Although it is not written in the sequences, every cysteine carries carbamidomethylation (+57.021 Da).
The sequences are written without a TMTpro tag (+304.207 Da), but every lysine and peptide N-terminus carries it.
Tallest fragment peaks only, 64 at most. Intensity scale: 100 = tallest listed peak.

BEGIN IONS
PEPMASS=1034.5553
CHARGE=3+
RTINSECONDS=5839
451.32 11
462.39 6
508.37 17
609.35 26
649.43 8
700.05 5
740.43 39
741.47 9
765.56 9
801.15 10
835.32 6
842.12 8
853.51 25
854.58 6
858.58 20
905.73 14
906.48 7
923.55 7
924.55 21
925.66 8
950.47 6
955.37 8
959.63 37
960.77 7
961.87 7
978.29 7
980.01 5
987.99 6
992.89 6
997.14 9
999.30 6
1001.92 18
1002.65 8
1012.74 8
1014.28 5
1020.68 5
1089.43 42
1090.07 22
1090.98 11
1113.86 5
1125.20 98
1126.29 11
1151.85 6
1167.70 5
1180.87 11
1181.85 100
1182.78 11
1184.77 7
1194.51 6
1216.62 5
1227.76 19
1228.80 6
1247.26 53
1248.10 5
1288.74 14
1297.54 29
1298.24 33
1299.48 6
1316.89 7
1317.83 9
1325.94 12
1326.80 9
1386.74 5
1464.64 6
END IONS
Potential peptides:
- KADCTITMADSDFLALMTGK - 0.99
Chemical formula: C116[13C]21H228N26[15N]6O41S3
Theoretical neutral mass: 3100.6429 Da
Precursor mass error: +0.4 ppm
Share of listed intensity explained: 63%
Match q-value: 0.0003
Protein: Sterol carrier protein 2 (SCP2, P22307)
Protein positions: 492-511
Stretches of unproven order: K1-D3, C4-I6, S11-L14
Labelled peaks: y1 at 451.32, b3 2+ at 462.39, y2 at 508.37, y3 at 609.35, b6 2+ at 649.43, b7 2+ at 700.05, y4 at 740.43, y4 13C at 741.47, b8 2+ at 765.56, b9 2+ at 801.15, y5 at 853.51, y5 13C at 854.58, b10 2+ at 858.58, b3 at 923.55, y6 at 924.55, y6 13C at 925.66, y15 2+ or b12 2+ at 959.63, y7-NH3 at 1020.68, b14 2+ at 1089.43, b15 2+ at 1125.20, b16 2+ at 1181.85, b17 2+ at 1247.26, b18-H2O 2+ at 1288.74, b18 2+ at 1297.54, y10 at 1386.74

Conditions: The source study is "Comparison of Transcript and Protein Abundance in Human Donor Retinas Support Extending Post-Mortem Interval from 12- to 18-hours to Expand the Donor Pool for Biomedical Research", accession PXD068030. The sample originates from Homo sapiens. Experimental condition: material: retina (macular punch inferior to fovea); mixed in multiplex: post-mortem interval 12 h and 18 h, 7 donors; fraction: high pH fraction 32% acetonitrile. The peptides come from proteins digested with trypsin. The mass spectrometer used was Orbitrap Eclipse, with CID as the fragmentation method. Low-resolution MS/MS; allow 0.5 m/z on fragment masses.